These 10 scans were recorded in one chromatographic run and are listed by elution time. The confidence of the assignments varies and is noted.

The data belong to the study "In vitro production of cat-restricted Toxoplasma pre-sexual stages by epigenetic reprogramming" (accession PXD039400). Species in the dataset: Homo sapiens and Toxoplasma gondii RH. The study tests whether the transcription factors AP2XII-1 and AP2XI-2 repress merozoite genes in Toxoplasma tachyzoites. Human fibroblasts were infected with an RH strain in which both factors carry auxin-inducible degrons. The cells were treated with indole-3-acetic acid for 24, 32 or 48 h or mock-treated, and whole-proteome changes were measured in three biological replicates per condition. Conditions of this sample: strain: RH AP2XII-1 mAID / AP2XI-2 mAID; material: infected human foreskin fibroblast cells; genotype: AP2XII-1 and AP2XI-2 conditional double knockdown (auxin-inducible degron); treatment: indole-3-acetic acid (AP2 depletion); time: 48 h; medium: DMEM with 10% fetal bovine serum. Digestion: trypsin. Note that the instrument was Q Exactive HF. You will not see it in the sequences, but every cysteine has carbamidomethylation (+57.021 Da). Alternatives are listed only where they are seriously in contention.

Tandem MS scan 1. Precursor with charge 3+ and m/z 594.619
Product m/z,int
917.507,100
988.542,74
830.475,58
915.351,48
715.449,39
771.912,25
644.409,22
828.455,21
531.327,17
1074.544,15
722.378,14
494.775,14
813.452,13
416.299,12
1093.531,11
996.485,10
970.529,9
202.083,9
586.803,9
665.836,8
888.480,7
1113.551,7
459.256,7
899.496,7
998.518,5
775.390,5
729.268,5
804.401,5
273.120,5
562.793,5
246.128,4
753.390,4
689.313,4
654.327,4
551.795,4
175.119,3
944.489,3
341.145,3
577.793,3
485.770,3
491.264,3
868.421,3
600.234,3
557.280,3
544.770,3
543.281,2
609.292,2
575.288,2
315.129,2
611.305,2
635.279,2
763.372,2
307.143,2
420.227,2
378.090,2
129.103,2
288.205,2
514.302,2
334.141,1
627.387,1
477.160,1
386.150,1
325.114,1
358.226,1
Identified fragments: y1-H2O at 129.103, y2 at 307.143, y3 at 420.227, y4 at 491.264, y5 at 654.327, b6 at 689.313, y6 at 753.390, y7 at 868.421, y9 at 996.485, y10 at 1093.531
Leading candidate: VICGCVPGADVYALCK, fairly confident
Monoisotopic mass: 1780.8310 Da; Matched intensity: 7%; From protein: Proliferation-associated protein 2G4, putative (BN1205_109470, B9QP72); Species: Toxoplasma gondii

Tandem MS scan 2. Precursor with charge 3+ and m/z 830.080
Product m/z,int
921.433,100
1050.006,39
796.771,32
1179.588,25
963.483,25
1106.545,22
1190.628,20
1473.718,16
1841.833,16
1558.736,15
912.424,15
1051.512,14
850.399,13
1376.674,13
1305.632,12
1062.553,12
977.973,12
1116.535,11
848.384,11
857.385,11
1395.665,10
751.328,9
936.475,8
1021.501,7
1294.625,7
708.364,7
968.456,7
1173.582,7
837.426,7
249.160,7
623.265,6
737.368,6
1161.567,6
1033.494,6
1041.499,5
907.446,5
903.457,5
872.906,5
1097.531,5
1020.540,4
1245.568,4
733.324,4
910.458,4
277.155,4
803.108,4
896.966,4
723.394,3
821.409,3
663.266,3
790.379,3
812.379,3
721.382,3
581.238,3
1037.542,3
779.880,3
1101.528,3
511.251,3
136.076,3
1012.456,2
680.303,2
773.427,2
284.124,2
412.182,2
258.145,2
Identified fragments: immonium Y at 136.076, a2 at 249.160, y2-H2O at 258.145, b2 at 277.155, internal PGE at 284.124, internal PGEYTD at 663.266, y5 at 708.364, y12++ at 779.880, y6 at 837.426, y14++ at 872.906, y15-H2O++ at 912.424, y15++ at 921.433, y7 at 936.475, y16++ at 977.973, y17++ at 1021.501, b18++ at 1033.494, y18-NH3++ at 1041.499, y18++ at 1050.006, y8 at 1051.512, y19-H2O++ at 1097.531, y19++ at 1106.545, y9-H2O at 1161.567, y9 at 1179.588, y10 at 1294.625, y11 at 1395.665, y12 at 1558.736, y15 at 1841.833
Leading candidate: IYIGSLPGEYTDKDVEREFEK, confident
Monoisotopic mass: 2487.2169 Da; Matched intensity: 56%; From protein: RNA recognition motif-containing protein (BN1205_006980, B6KTZ8); Species: Toxoplasma gondii
Probably co-isolated: WPADQVLVQSMEEK/2 at m/z 830.41, with y6 at 751.328, y7 at 850.399, y8 at 963.483, b9 at 1037.542, y9 at 1062.553, y11 at 1305.632, y12 at 1376.674, y13 at 1473.718

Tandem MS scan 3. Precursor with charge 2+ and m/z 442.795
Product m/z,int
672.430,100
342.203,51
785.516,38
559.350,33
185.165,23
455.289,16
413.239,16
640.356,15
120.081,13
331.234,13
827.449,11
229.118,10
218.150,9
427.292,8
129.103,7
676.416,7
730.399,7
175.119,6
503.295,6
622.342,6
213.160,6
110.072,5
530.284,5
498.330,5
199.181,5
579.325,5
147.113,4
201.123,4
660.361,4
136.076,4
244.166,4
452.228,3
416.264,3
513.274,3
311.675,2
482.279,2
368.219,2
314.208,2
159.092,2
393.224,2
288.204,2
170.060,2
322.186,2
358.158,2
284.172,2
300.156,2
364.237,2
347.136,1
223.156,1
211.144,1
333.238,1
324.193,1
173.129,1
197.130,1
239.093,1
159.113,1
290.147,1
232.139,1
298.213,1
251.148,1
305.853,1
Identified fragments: y1-H2O at 129.103, y1 at 147.113, a2 at 185.165, y2-NH3 at 201.123, b2 at 213.160, y2 at 218.150, internal ID at 229.118, internal LLA at 298.213, y3-NH3 at 314.208, y3 at 331.234, internal LID at 342.203, internal DLLA at 413.239, y4-NH3 at 427.292, internal LIDL at 455.289, y5 at 559.350, y6 at 672.430, y7 at 785.516
Leading candidate: VLIDLLAK, confident
Monoisotopic mass: 883.5743 Da; Matched intensity: 69%

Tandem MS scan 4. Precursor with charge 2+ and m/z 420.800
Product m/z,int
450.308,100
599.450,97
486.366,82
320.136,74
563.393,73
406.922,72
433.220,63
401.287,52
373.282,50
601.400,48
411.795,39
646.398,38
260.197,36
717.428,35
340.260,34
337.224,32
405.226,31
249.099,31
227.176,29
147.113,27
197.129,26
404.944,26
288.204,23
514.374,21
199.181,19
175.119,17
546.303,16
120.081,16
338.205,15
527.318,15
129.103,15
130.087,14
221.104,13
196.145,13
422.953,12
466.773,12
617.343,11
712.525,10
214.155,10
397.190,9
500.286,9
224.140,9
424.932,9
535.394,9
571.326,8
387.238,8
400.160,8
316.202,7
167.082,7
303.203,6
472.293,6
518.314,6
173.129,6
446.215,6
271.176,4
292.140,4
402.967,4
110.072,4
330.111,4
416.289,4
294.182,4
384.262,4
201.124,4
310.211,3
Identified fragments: y1-H2O at 129.103, y1-NH3 at 130.087, y1 at 147.113, a2 at 214.155, b2-H2O at 224.140, y2 at 260.197, b3-H2O at 337.224, b3-NH3 at 338.205, internal LLL at 340.260, y3 at 373.282, precursor-H2O++ at 411.795, b4-H2O at 450.308, y4 at 486.366, b5-H2O at 563.393, y5 at 599.450
Leading candidate: QLLLLLK, leaning / QLILIIK, doubtful
I/L variants: identical fragment masses.

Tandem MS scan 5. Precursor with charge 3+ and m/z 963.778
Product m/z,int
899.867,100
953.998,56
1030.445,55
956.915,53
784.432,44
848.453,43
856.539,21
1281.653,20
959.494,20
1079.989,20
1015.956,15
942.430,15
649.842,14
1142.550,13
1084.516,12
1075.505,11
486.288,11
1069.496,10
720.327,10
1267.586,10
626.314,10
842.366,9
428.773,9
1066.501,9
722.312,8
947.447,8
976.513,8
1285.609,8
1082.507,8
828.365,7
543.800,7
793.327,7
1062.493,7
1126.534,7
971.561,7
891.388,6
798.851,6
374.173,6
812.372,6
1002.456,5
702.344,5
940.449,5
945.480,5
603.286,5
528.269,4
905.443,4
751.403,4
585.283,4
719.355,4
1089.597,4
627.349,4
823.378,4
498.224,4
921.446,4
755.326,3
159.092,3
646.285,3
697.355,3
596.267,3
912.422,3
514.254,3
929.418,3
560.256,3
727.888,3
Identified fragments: immonium W at 159.092, y6 at 722.312, b8 at 755.326, y7 at 823.378, b20-H2O++ at 1075.505, b20++ at 1084.516
Leading candidate: GEAPAAEEKPTEEKEPEPFTPFEWSG, tentative

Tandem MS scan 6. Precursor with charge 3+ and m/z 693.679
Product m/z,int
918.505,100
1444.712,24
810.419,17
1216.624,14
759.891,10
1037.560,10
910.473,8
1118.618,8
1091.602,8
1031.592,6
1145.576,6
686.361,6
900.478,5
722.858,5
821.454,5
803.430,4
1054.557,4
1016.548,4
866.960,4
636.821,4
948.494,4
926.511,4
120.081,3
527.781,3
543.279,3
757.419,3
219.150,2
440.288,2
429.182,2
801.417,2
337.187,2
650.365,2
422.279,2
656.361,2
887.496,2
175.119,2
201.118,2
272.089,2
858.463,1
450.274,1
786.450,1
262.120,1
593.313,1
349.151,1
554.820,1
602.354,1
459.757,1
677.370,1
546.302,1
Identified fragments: immonium F at 120.081, a2 at 219.150, internal PMAE at 429.182, y4 at 543.279, y5 at 656.361, y12++ at 722.858, y6 at 803.430, y8 at 1016.548, y9 at 1145.576, y10 at 1216.624, y12 at 1444.712
Leading candidate: VFSDSVPMAEVNFLCVHK, fairly confident
Monoisotopic mass: 2077.9965 Da; Matched intensity: 23%; From protein: Glycylpeptide N-tetradecanoyltransferase (BN1205_039310, A0A125YVL3); Species: Toxoplasma gondii

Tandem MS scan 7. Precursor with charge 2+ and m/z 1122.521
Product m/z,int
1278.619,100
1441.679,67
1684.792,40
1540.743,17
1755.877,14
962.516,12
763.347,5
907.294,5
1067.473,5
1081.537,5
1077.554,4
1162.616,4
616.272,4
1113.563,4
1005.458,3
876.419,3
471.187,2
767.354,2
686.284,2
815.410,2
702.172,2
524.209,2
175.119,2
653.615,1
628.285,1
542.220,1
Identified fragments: y1 at 175.119, b6-H2O at 471.187, b7-H2O at 542.220, y4 at 616.272, b9-H2O at 686.284, y5 at 763.347, y6 at 876.419, y10 at 1278.619, y11 at 1441.679, y12 at 1540.743, y14 at 1684.792
Leading candidate: AGTDGSAGSVYPTGFIFYYDR, fairly confident
Monoisotopic mass: 2243.0171 Da; Matched intensity: 79%

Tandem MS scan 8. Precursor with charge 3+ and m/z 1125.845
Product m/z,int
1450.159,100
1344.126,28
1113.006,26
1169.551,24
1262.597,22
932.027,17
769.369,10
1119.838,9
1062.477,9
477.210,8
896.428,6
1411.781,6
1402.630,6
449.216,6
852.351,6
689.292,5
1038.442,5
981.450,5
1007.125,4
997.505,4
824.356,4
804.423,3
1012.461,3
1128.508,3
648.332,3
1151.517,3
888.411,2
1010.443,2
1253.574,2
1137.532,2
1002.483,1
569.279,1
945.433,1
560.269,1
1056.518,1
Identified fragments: a4 at 449.216, b4 at 477.210, y9-H2O++ at 560.269, y9++ at 569.279, b6 at 689.292, y6 at 769.369, a7 at 824.356, b7 at 852.351, y14++ at 896.428, y8 at 981.450, a8 at 1010.443, b8 at 1038.442, y17++ at 1062.477, y18++ at 1113.006, precursor-H2O+++ at 1119.838, y9 at 1137.532, b9 at 1151.517, y19++ at 1169.551, y20-H2O++ at 1253.574, y20++ at 1262.597, y21++ at 1344.126, y23++ at 1450.159
Leading candidate: [Gln->pyro-Glu]-QVEHPDYWLTMSNPWEIERPDCTYAVR, fairly confident
Monoisotopic mass: 3374.5125 Da; Matched intensity: 83%; From protein: Alpha-1,4 glucan phosphorylase (BN1205_094750, A0A125YFU7); Species: Toxoplasma gondii

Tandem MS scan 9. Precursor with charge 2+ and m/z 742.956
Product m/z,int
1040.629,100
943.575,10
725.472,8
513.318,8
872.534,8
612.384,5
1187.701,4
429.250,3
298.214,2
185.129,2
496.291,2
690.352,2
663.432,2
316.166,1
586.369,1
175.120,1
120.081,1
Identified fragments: immonium F at 120.081, y1 at 175.120, b2 at 185.129, b3 at 298.214, internal FPA at 316.166, internal ALFP at 429.250, y4-NH3 at 496.291, y4 at 513.318, y5 at 612.384, y6 at 725.472, y7 at 872.534, y8 at 943.575, y9 at 1040.629, y10 at 1187.701
Leading candidate: LALFPAFLVPLQR, confident
Monoisotopic mass: 1483.8915 Da; Matched intensity: 97%; From protein: HEAT repeat-containing protein (TGRH88_032850, A0A7J6K6T1); Species: Toxoplasma gondii

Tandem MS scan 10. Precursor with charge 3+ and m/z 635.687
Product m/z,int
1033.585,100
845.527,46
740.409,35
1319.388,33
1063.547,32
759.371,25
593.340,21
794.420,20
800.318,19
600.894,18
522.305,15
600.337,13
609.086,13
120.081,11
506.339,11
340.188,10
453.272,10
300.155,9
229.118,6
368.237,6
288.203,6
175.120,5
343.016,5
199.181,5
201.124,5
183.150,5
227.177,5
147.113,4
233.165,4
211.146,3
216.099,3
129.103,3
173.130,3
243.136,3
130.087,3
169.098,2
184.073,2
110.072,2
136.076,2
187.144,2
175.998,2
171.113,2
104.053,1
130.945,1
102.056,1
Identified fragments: immonium E at 102.056, immonium M at 104.053, immonium F at 120.081, y1-H2O at 129.103, y1-NH3 at 130.087, y1 at 147.113, internal PI-CO at 183.150, a2 at 201.124, internal PI at 211.146, internal TN at 216.099, b2 at 229.118, internal IE at 243.136, b3 at 300.155, internal PIE at 340.188, internal PIEL at 453.272, y4 at 506.339, internal PIELF at 600.337, b7 at 759.371, y7 at 845.527, y9 at 1033.585
Leading candidate: VEALTNMISTPIELFVK, fairly confident
Monoisotopic mass: 1904.0329 Da; Matched intensity: 51%; From protein: Dense-granule antigen DG32 (BN1205_052910, B9PYT2); Species: Toxoplasma gondii